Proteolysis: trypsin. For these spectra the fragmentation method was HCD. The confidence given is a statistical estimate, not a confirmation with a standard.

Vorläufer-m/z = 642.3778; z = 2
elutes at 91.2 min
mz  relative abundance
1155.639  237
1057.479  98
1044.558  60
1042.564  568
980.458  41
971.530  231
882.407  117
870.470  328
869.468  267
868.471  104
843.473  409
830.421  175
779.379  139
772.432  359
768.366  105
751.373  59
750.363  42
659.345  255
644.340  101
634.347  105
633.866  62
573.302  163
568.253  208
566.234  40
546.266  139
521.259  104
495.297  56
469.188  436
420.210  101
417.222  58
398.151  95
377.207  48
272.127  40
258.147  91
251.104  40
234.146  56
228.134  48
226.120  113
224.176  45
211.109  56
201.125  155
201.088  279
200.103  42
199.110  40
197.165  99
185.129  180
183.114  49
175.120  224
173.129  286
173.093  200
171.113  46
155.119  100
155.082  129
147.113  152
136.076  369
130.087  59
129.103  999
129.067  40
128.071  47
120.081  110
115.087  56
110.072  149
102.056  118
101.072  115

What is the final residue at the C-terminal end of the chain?
Arginine, i.e. R.

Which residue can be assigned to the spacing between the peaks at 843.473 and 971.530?
With a residue mass of 128.059, glutamine (Q) matches the gap of 128.057.

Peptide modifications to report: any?
None to report.

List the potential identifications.
1. KLAQALLEQGGR	99%

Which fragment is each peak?
175.120 = y1; 417.222 = y4; 546.266 = y5; 659.345 = y6; 772.432 = y7; 843.473 = y8; 971.530 = y9; 1042.564 = y10; 1155.639 = y11; 224.176 = b2-H2O; 495.297 = b5-NH3; 633.866 = precursor-NH3(2+); 101.072 = Q immonium; 102.056 = E immonium